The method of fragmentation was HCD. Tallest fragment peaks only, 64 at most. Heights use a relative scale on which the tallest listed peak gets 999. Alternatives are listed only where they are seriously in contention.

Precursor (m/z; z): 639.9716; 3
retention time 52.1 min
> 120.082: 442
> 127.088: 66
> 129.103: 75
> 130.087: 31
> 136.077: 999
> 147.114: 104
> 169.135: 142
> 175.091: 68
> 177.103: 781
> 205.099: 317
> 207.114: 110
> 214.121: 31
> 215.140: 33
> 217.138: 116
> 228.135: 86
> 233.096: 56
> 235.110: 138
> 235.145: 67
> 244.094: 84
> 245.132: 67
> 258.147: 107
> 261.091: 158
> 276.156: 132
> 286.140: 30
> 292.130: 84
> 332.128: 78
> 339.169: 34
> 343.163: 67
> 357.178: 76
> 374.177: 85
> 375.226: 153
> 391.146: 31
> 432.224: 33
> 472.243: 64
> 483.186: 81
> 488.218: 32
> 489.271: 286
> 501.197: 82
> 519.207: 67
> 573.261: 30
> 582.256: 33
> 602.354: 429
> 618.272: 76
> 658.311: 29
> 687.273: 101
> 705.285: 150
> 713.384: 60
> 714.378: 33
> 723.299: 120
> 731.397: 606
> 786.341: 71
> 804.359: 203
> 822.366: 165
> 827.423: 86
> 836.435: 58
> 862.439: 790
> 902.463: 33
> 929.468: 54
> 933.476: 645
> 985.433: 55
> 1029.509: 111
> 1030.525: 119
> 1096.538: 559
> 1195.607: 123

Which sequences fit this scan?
{"GFSSTDGAVYAMEINVEK": "high, 99%"}

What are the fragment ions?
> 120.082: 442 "imm(F)"
> 127.088: 66 "?"
> 129.103: 75 "y1-H2O"
> 130.087: 31 "y1-NH3"
> 136.077: 999 "imm(Y)"
> 147.114: 104 "y1"
> 169.135: 142 "?"
> 175.091: 68 "?"
> 177.103: 781 "a2"
> 205.099: 317 "b2"
> 207.114: 110 "int. FS-CO"
> 214.121: 31 "int. NV"
> 215.140: 33 "?"
> 217.138: 116 "?"
> 228.135: 86 "int. IN"
> 233.096: 56 "int. ME-CO"
> 235.110: 138 "int. FS"
> 235.145: 67 "?"
> 244.094: 84 "int. DGA"
> 245.132: 67 "?"
> 258.147: 107 "y2-H2O"
> 261.091: 158 "int. ME"
> 276.156: 132 "y2"
> 286.140: 30 "?"
> 292.130: 84 "b3"
> 332.128: 78 "int. AME"
> 339.169: 34 "int. EIN-H2O"
> 343.163: 67 "int. NVE"
> 357.178: 76 "int. EIN"
> 374.177: 85 "int. MEI"
> 375.226: 153 "y3"
> 391.146: 31 "int. SSTD"
> 432.224: 33 "?"
> 472.243: 64 "y4-NH3"
> 483.186: 81 "?"
> 488.218: 32 "int. MEIN"
> 489.271: 286 "y4"
> 501.197: 82 "?"
> 519.207: 67 "?"
> 573.261: 30 "?"
> 582.256: 33 "?"
> 602.354: 429 "y5"
> 618.272: 76 "?"
> 658.311: 29 "?"
> 687.273: 101 "?"
> 705.285: 150 "b8-H2O"
> 713.384: 60 "y6-H2O"
> 714.378: 33 "?"
> 723.299: 120 "b8"
> 731.397: 606 "y6"
> 786.341: 71 "?"
> 804.359: 203 "b9-H2O"
> 822.366: 165 "b9"
> 827.423: 86 "?"
> 836.435: 58 "?"
> 862.439: 790 "y7"
> 902.463: 33 "?"
> 929.468: 54 "?"
> 933.476: 645 "y8"
> 985.433: 55 "b10"
> 1029.509: 111 "?"
> 1030.525: 119 "?"
> 1096.538: 559 "y9"
> 1195.607: 123 "y10"